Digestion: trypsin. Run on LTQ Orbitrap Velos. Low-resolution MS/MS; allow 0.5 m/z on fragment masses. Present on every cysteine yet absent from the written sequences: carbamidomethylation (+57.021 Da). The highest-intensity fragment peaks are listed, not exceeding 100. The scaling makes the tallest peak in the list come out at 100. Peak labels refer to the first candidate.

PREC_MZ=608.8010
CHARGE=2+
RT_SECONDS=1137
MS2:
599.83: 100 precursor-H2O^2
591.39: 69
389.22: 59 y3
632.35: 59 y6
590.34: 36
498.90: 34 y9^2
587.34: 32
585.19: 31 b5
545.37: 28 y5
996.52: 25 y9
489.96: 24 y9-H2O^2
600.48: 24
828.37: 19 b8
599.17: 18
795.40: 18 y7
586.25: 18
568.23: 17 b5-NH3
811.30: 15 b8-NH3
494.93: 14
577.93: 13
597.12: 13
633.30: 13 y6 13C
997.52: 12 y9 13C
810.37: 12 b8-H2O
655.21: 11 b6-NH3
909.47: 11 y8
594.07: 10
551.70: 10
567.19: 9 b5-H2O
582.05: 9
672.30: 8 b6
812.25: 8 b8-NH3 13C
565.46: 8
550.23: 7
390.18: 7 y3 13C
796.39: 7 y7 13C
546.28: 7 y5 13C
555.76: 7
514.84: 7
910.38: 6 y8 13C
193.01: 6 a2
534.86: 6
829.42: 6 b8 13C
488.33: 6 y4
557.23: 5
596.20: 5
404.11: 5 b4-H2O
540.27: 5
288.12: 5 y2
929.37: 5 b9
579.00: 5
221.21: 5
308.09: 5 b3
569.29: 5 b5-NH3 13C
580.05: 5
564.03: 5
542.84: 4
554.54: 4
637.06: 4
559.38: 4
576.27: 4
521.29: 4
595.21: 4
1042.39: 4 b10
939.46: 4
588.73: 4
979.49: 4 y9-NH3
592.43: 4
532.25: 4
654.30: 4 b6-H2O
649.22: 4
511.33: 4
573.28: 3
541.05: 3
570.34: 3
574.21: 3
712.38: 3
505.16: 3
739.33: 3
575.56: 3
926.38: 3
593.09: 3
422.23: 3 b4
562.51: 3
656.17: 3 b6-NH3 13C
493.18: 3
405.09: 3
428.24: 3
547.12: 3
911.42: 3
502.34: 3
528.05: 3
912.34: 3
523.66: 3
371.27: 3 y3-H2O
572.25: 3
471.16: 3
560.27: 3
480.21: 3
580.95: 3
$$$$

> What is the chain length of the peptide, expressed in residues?
Residues: 11.

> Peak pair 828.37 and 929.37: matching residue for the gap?
With a residue mass of 101.05, threonine (T) matches the gap of 101.00.

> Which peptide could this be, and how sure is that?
{"GYSNYSGVTLR": "99%"}

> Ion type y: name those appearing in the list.
y2, y3, y4, y5, y6, y7, y8 and y9.

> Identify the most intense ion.
m/z 599.83 = precursor-H2O^2; the whole peptide after loss of water.